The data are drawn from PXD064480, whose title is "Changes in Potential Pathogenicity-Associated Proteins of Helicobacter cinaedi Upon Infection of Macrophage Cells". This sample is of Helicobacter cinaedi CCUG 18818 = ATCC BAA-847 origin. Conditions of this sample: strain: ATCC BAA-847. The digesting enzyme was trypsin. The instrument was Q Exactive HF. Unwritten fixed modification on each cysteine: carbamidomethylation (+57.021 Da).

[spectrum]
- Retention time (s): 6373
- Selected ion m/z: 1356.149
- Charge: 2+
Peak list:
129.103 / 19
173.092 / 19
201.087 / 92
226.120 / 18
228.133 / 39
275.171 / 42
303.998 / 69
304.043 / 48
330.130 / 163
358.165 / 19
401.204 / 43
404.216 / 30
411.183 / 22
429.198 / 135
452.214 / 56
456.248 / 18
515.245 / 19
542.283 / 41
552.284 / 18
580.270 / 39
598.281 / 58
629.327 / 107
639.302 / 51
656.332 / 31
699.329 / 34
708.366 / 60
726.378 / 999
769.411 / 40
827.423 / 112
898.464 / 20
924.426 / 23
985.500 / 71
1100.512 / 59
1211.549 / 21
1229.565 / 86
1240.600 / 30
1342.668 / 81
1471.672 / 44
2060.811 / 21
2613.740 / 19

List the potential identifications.
AEEVINLDENLEIEDSATPPQEGAK
Certainty: 0.99

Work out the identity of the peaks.
y7: 726.378
b3: 330.130
b4: 429.198
y8: 827.423
y6: 629.327
b2: 201.087
y12: 1229.565
y10: 985.500
y7-H2O: 708.366
y11: 1100.512
internal-PPQE: 452.214
b6-NH3: 639.302
y14: 1471.672
a4: 401.204
y3: 275.171
b5: 542.283
b7: 769.411
internal-IN: 228.133
internal-PPQEGA: 580.270
b6: 656.332
b11: 1240.600
y4: 404.216
b4-H2O: 411.183
y12-H2O: 1211.549
y9: 898.464
y1-H2O: 129.103
y5-NH3: 515.245
a2: 173.092
internal-EVIN: 456.248
internal-PQ: 226.120

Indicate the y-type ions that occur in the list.
y3, y4, y6, y7, y8, y9, y10, y11, y12 and y14.